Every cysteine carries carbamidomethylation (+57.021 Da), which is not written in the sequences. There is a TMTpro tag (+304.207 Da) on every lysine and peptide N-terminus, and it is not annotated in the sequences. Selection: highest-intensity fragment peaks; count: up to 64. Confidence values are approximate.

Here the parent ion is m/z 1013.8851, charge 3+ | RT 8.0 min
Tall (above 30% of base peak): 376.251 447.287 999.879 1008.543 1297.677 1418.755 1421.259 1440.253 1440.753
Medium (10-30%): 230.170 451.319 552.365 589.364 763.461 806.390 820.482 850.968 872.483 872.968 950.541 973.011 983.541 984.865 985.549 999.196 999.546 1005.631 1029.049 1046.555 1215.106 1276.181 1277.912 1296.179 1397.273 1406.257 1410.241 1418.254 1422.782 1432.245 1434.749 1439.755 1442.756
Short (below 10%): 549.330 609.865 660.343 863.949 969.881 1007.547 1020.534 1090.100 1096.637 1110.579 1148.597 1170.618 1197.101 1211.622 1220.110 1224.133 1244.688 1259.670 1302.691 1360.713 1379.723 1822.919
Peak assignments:
  376.251 b1
  447.287 b2
  451.319 y1
  552.365 y2
  609.865 b8(2+)
  763.461 y4
  820.482 y5
  863.949 b13-17(2+)
  983.541 y6
  1020.534 b16-17(2+)
  1029.049 b16(2+)
  1096.637 y7
  1110.579 b17(2+)
Peptide call: AAPR[+0.9840]TFLRPSPEDEAIYGPNTK (long shot, 25%); else AAPRTFLR[+0.9840]PSPEDEAIYGPNTK (long shot, 15%)
Positional isomers that this scan does not fully resolve.
Precursor neutral mass: 3038.633 Da

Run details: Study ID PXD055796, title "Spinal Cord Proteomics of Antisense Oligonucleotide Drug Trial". Source organism: Homo sapiens. Recorded for this sample: run type: fraction series; material: spinal cord tissue; extract: high-pH reversed-phase peptide fraction; fraction: 87. The protease used was trypsin. Instrument: Orbitrap Astral; fragmentation: HCD.